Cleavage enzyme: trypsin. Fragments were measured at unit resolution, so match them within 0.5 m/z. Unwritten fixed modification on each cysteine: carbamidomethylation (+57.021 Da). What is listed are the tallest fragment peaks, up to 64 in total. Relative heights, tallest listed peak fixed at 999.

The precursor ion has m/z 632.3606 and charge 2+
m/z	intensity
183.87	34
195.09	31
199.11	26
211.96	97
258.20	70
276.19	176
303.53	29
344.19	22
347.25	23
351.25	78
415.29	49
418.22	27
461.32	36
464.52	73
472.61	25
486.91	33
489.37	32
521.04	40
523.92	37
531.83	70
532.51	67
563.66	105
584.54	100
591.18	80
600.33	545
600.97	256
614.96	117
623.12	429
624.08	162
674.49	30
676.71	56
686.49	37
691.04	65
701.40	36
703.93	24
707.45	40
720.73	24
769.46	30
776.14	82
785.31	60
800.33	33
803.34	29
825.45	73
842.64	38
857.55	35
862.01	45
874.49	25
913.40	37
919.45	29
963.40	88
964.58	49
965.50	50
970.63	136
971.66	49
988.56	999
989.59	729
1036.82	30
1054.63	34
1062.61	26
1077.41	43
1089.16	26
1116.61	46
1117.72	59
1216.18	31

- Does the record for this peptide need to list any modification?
  Yes - oxidation on M1.

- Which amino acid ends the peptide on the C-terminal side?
  Lysine, i.e. K.

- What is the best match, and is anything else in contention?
  M[+15.9949]KPNTLVLGFK (confident)

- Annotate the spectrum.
  988.56 y9, 989.59 y9 isotope, 623.12 parent-H2O^2, 276.19 b2, 970.63 b9, 563.66 y5, 351.25 y3, 464.52 y4, 258.20 b2-H2O, 1117.72 b10, 701.40 b6